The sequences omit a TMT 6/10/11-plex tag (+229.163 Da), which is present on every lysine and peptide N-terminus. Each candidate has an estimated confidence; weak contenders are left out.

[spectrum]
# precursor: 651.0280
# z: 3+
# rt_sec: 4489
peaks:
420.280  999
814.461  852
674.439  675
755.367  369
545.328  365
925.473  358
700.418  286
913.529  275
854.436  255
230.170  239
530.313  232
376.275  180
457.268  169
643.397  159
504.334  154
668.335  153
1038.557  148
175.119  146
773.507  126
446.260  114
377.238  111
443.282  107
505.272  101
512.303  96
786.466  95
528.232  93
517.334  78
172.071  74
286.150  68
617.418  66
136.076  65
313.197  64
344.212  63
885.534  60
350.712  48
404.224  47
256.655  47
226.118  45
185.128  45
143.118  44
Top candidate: NVSLGNVLAVSYTTQR [very strong]
PTMs: only the fixed ones; Elemental formula: C82[13C]4H144N23[15N]O27; Calculated mass: 1950.0737 Da; Precursor mass error: -5.9 ppm; Intensity explained: 56%; Backbone bonds with an ion: 14 of 15; Protein: Dipeptidyl peptidase 3 (DPP3, F6TNY4); Position in protein: 406-421; Precursor neutral mass: 1950.062 Da; Order taken from the database: T14-Q15
Interpreted peaks: 814.461 [b6+] | 755.367 [y6+] | 925.473 [y8+] | 700.418 [b5+] | 913.529 [b7+] | 854.436 [y7+] | 230.170 [cleaved tag] | 530.313 [b3+] | 643.397 [b4+] | 668.335 [y5+] | 1038.557 [y9+] | 175.119 [y1+] | 443.282 [b2+] | 505.272 [y4+] | 512.303 [b3-H2O+] | 786.466 [a6+] | 172.071 [int. GN] | 286.150 [y2-NH3+] | 136.076 [Imm-Y] | 344.212 [b1+] | 885.534 [a7+] | 404.224 [y3+] | 185.128 [int. LA]

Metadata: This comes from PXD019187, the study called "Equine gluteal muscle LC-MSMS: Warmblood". Sample: Equus caballus. The sample: strain: Warmblood; material: gluteus medius muscle; mixed groups: myofibrillar myopathy and control horses in one TMT10 set; extract: RIPA buffer protein extract, tryptic peptides. Proteins were proteolysed with trypsin. The measurements were made on Q Exactive HF.